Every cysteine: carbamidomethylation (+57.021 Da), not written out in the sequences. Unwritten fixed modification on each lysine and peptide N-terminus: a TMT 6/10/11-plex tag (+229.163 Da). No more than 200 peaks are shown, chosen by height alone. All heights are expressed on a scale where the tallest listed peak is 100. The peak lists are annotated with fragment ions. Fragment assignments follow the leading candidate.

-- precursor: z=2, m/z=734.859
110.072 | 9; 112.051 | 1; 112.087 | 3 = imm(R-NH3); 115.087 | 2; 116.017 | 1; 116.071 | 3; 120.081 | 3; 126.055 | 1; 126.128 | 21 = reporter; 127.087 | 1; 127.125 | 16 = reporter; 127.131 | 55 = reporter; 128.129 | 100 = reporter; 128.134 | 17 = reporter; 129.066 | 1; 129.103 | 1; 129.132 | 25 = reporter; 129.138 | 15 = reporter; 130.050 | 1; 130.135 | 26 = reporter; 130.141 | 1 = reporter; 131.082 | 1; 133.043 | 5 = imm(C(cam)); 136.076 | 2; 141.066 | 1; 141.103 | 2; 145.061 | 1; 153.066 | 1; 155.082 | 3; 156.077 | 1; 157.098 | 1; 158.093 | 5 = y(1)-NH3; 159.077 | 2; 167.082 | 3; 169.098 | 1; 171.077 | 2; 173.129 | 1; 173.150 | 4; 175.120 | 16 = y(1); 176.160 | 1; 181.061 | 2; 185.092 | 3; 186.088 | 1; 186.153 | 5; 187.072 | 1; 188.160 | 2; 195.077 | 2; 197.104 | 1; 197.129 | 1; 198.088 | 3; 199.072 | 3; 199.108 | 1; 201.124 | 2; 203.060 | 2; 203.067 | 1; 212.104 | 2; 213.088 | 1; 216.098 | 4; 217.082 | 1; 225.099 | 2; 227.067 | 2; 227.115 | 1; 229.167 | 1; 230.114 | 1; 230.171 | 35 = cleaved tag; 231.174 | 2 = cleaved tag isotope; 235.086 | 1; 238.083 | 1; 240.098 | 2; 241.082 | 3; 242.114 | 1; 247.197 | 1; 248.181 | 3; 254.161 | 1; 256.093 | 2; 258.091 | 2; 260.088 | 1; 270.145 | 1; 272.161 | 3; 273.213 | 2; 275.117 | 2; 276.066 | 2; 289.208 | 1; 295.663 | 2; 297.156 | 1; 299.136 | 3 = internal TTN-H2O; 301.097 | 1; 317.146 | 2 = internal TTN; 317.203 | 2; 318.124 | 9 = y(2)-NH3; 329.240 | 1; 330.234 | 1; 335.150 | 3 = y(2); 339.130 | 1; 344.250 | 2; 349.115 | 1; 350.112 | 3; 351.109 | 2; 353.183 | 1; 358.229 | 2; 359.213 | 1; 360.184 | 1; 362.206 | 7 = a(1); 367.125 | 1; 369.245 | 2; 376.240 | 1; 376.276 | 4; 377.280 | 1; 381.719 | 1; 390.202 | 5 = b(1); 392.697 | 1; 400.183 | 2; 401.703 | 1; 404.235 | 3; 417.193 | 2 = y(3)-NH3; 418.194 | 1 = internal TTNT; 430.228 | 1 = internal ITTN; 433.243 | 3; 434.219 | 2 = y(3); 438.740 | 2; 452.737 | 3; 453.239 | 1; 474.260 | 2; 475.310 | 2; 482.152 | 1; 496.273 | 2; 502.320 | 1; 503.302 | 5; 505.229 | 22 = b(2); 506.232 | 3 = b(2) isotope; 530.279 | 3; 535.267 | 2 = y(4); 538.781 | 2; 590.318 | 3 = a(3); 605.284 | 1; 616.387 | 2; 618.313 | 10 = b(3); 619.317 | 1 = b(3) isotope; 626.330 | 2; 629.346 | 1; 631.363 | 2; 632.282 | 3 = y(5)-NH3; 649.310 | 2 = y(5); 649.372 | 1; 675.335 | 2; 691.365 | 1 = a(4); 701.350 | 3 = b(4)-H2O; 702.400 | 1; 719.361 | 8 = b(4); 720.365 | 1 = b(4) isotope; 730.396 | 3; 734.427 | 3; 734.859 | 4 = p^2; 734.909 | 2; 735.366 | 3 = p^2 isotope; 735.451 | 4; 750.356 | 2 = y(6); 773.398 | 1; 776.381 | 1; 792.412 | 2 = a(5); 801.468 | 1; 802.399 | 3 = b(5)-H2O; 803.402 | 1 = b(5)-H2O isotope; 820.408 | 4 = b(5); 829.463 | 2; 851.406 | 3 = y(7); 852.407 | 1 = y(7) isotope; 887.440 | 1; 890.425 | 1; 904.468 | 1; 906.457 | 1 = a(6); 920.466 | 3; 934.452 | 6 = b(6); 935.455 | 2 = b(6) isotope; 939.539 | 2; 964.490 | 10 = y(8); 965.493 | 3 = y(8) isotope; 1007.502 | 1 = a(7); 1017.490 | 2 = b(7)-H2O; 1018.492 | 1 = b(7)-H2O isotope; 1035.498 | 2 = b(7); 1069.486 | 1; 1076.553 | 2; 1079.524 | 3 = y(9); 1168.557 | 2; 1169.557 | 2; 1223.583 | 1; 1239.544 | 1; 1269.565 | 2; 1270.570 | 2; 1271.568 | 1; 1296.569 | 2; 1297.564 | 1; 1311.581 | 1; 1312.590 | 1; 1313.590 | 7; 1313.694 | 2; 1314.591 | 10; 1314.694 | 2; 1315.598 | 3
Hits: {"CN(+0.98)ITTNTVCR": 0.99}
PTMs: deamidation on N2; Molecular formula: C55[13C]4H102N17[15N]O21S2; Matched intensity: 64%; Bond coverage: 9 of 9; Residues whose order the peaks leave open: none

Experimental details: Species sampled: Mus musculus. Conditions of this sample: strain: C57BL/6J; material: pancreatic islets.